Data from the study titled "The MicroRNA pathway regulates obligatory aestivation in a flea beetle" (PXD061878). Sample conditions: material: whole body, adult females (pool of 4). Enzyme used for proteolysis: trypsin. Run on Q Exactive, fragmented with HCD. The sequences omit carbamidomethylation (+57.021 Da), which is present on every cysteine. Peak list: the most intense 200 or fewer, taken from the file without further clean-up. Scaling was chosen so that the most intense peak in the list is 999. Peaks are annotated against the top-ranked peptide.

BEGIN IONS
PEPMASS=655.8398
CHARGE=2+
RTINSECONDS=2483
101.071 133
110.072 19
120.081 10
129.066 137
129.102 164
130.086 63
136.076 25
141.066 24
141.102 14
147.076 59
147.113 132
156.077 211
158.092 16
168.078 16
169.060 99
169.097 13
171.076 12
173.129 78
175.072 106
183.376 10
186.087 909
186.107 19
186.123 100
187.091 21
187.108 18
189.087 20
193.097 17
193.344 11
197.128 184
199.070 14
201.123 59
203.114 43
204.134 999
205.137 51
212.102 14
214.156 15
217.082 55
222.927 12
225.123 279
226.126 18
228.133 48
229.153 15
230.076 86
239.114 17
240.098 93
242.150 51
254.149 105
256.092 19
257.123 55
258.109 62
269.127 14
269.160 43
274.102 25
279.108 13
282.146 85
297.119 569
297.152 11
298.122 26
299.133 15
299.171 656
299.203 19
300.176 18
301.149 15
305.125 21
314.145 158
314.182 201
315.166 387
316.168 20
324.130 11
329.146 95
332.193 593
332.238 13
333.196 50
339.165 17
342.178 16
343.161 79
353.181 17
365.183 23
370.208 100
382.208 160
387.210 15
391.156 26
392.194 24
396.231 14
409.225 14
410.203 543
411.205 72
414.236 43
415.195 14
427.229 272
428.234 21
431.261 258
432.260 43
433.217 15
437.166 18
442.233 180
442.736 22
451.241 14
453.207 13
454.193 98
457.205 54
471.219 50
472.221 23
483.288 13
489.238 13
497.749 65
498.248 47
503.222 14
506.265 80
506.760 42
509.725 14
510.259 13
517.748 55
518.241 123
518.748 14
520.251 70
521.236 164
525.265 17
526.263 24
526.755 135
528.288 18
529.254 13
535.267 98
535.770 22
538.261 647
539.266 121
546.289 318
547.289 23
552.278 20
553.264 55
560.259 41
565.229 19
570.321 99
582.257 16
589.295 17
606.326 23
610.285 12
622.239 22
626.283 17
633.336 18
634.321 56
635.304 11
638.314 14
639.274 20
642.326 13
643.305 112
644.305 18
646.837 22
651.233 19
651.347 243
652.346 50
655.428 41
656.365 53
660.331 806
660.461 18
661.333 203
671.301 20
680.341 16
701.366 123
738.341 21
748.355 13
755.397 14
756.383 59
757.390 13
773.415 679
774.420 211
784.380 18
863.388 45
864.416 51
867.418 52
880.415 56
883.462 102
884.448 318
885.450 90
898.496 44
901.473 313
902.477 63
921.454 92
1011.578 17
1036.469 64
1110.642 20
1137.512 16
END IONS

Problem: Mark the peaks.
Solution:
y1+: 147.113
y2+: 204.134
y3+: 332.193
y4+: 431.261
y5+: 546.289
y6+: 660.331
y7+: 773.415
y7++: 387.210
y8+: 901.473
y8++: 451.241
b2+: 225.123
b3+: 282.146
b4+: 410.203
b5+: 538.261
b6+: 651.347
b8+: 880.415
y1-H2O+: 129.102
y1-NH3+: 130.086
y2-H2O+: 186.123
y2-NH3+: 187.108
y3-H2O+: 314.182
y3-NH3+: 315.166
y4-NH3+: 414.236
y6-H2O+: 642.326
y6-NH3+: 643.305
y7-H2O+: 755.397
y7-NH3+: 756.383
y8-H2O+: 883.462
y8-NH3+: 884.448
y8-H2O++: 442.233
y9-H2O++: 506.265
y9-NH3++: 506.760
y10-NH3++: 535.267
b4-H2O+: 392.194
b5-H2O+: 520.251
b5-NH3+: 521.236
b6-H2O+: 633.336
b6-NH3+: 634.321
b7-NH3+: 748.355
b8-NH3+: 863.388
a2+: 197.128
a3+: 254.149
a4+: 382.208
p-H2O++: 646.837
int(GQ-CO): 158.092
int(GQ): 186.087
int(QL-CO): 214.156
int(LN): 228.133
int(ND): 230.076
int(QL): 242.150
int(QQ): 257.123
int(LGQ): 299.171
int(GQQ): 314.145
int(NDV): 329.146
int(LND): 343.161
int(QQL): 370.208
int(LGQQ): 427.229
int(NDVQ): 457.205
int(QLND): 471.219
Imm-Q: 101.071
int(GQ) 13C: 187.091
y2+ 13C: 205.137
b2+ 13C: 226.126
int(LGQ) 13C: 300.176
y3-NH3+ 13C: 316.168
y3+ 13C: 333.196
b4+ 13C: 411.205
int(LGQQ) 13C: 428.234
y4+ 13C: 432.260
y8-H2O++ 13C: 442.736
int(QLND) 13C: 472.221
y10-NH3++ 13C: 535.770
b5+ 13C: 539.266
y5+ 13C: 547.289
y6-NH3+ 13C: 644.305
b6+ 13C: 652.346
y6+ 13C: 661.333
y7-NH3+ 13C: 757.390
y7+ 13C: 774.420
y8-NH3+ 13C: 885.450
y8+ 13C: 902.477

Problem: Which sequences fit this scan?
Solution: (-17.03)-QLGQQLNDVQGK - 0.99